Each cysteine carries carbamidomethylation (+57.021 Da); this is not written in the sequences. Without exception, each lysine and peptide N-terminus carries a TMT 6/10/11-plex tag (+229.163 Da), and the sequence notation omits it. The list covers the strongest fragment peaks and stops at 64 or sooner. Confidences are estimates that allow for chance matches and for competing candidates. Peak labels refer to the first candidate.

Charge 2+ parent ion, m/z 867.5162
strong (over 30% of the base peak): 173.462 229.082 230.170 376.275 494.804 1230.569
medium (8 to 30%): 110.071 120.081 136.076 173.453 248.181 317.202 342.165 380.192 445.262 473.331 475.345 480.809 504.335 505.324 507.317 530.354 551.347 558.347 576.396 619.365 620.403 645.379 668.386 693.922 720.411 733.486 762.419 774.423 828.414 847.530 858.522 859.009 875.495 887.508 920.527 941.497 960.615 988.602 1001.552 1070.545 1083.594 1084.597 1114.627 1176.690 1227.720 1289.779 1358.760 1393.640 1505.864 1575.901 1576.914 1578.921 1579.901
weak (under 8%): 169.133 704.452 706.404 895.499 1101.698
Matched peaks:
| m/z | ion |
|---|---|
| 230.17 | intact tag |
| 317.20 | b1 |
| 376.28 | y1 |
| 445.26 | b2 |
| 480.81 | y6^2+ |
| 507.32 | y2 |
| 530.35 | a3 |
| 558.35 | b3 |
| 620.40 | y3 |
| 645.38 | b4 |
| 733.49 | y4 |
| 774.42 | b5 |
| 847.53 | y5 |
| 859.01 | precursor-17^2+ |
| 887.51 | b6 |
| 960.62 | y6 |
| 1001.55 | b7 |
| 1114.63 | b8 |
| 1176.69 | y8 |
| 1227.72 | b9 |
| 1289.78 | y9 |
| 1358.76 | b10 |
Peptide matches:
  SQISELNLLMK: confident
Modified residues: only the fixed ones; Molecular formula: C71[13C]8H138N16[15N]2O22S; Monoisotopic mass: 1733.0163 Da; Error: +0.9 ppm; Matched intensity: 39%; Protein match: E3 ubiquitin-protein ligase TRIM36 (TRIM36, Q9NQ86); Position in protein: 276-286; Precursor neutral mass: 1733.018 Da
Likely co-fragmented peptide: QAWFIENEEQEYVQTVK/3 at m/z 867.12, with y2 475.35, y3 576.40, y4 704.45, b4 762.42, b5 875.50

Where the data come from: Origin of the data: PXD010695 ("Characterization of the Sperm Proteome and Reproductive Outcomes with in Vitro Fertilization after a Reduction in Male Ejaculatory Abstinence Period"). Material from Homo sapiens was analysed. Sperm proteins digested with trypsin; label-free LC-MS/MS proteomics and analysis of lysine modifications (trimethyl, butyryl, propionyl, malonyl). Digestion enzyme: trypsin. Setup: Orbitrap Fusion, HCD.